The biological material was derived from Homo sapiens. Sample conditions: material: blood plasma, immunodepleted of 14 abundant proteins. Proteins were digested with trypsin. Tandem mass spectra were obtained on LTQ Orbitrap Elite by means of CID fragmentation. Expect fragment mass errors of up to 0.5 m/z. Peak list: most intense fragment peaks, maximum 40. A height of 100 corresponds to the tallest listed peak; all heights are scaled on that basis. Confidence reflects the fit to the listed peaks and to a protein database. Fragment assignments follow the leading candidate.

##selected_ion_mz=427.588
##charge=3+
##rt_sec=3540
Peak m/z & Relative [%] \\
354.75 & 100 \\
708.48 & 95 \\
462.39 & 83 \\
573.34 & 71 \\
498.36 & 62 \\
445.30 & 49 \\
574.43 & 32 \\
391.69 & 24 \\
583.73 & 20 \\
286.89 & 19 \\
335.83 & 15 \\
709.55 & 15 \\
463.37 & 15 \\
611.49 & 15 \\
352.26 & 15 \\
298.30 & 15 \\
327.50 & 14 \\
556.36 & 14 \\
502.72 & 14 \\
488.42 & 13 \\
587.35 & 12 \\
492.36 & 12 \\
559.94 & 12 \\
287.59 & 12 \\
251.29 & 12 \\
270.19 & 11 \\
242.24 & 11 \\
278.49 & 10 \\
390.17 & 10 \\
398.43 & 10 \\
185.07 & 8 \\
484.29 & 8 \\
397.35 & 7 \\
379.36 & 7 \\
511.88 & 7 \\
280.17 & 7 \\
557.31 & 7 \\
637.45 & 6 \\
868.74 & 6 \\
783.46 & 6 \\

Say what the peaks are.
b1 = 185.07; y2-H2O = 242.24; a2 = 270.19; b2-H2O = 280.17; b2 = 298.30; b5 2+ = 335.83; y6 2+ = 354.75; y3-H2O = 379.36; y3 = 397.35; b3 = 445.30; y8 2+ = 492.36; y4 = 498.36; b4-NH3 = 556.36; b4-NH3 isotope = 557.31; b4 = 573.34; b4 isotope = 574.43; y5 = 611.49; y6 = 708.48; y6 isotope = 709.55; b6 = 783.46

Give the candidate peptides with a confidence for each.
(+27.99)-RLFQPLTHLK
Confidence in the match: 85%